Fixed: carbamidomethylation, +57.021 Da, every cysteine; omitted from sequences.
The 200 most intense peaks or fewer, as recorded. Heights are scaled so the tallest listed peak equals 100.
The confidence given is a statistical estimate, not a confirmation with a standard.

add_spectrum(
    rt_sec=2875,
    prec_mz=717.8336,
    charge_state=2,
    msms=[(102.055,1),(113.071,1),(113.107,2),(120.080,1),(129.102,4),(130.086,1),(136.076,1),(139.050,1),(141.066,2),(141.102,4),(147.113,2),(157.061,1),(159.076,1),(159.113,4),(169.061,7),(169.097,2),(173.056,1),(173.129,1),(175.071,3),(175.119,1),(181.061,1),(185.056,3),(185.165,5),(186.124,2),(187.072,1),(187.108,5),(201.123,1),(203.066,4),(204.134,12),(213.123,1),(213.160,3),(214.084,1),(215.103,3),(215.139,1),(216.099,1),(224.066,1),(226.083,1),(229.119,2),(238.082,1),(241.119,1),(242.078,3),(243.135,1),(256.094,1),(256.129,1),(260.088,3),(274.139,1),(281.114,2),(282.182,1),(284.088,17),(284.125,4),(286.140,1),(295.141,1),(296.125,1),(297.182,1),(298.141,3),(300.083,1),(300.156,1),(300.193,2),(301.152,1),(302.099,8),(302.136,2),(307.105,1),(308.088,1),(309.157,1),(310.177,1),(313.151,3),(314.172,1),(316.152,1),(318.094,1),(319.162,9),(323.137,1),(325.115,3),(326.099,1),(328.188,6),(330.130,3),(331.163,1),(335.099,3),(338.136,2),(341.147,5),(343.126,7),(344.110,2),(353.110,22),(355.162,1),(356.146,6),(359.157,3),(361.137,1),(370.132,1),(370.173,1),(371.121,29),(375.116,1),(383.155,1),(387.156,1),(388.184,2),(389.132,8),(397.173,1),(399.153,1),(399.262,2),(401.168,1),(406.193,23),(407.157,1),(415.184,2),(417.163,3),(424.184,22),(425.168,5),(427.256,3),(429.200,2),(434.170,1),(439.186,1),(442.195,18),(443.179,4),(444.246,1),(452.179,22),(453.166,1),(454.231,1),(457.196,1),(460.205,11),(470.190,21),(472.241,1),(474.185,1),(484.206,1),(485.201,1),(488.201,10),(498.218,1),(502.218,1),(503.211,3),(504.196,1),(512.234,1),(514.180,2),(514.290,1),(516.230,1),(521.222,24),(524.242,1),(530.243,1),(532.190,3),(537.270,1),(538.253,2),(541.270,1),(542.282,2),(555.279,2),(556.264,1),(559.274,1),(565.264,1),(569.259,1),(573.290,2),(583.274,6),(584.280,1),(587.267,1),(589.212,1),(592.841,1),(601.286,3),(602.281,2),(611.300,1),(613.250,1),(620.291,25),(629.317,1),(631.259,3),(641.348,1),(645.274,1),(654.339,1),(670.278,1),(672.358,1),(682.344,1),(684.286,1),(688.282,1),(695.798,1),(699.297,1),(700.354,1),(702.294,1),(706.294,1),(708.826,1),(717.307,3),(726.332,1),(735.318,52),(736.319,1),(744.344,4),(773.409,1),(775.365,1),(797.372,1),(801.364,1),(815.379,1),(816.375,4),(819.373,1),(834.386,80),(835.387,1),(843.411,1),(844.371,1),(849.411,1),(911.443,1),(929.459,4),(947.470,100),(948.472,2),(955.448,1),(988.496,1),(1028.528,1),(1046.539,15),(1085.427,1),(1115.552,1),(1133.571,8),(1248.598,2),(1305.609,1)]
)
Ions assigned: y1 +K 147.113 | y2 +G 204.134 | y3 +D 319.162 | y4 +S 406.193 | y5 +D 521.222 | y6 +V 620.291 | y7 +D 735.318 | y8 +V 834.386 | y9 +I 947.470 | y10 +V 1046.539 | y11 +S 1133.571 | y12 +D 1248.598 | y13 +G 1305.609 | b2 +EG 187.072 | b3 +D 302.099 | b4 +S 389.132 | b5 +V 488.201 | b6 +I 601.286 | b7 +V 700.354 | b8 +D 815.379 | y1-H2O 129.102 | y1-NH3 130.086 | y2-H2O 186.124 | y2-NH3 187.108 | y3-H2O 301.152 | y3-NH3 302.136 | y4-H2O 388.184 | y5-H2O 503.211 | y5-NH3 504.196 | y6-H2O 602.281 | y7-H2O++ 359.157 | y8-H2O 816.375 | y9-H2O 929.459 | y10-H2O 1028.528 | y11-H2O 1115.552 | b2-H2O 169.061 | b3-H2O 284.088 | b4-H2O 371.121 | b5-H2O 470.190 | b6-H2O 583.274 | b7-H2O 682.344 | b8-H2O 797.372 | a1 102.055 | a2 159.076 | a4 361.137 | a5 460.205 | a6 573.290 | a7 672.358 | precursor-H2O++ 708.826 | int(GD) 173.056 | int(DS-CO) 175.071 | int(DS-H2O) 185.056 | int(VI-CO) 185.165 | int(DS) 203.066 | int(VI) 213.160 | int(VD) 215.103 | int(GDS-H2O) 242.078 | int(GDS) 260.088 | int(SVI-H2O) 282.182 | int(DSD-H2O) 300.083 | int(SVI) 300.193 | int(VDV) 314.172 | int(DSD) 318.094 | int(IVD) 328.188 | int(DVD) 330.130 | int(DSDG) 375.116 | int(SVIV) 399.262 | int(DVDS) 417.163 | int(VIVD) 427.256 | int(VDVD) 429.200 | b6-H2O isotope 584.280 | y7 isotope 736.319 | y8 isotope 835.387 | y9 isotope 948.472
Interpretation: EGDSVIVDVDSDGK [99%]
PTMs: none
Formula: C58H95N15O27
Calculated monoisotopic mass: 1433.6522 Da
Precursor error: +0.3 ppm
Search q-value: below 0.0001
Order taken from the database: none

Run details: Species of origin: Lathyrus oleraceus. Conditions of this sample: material: chloroplast membrane fraction; extract: sucrose gradient membrane fraction, in-gel tryptic digest. Enzymatic digestion was performed using trypsin. Instrument for these spectra: Orbitrap Eclipse.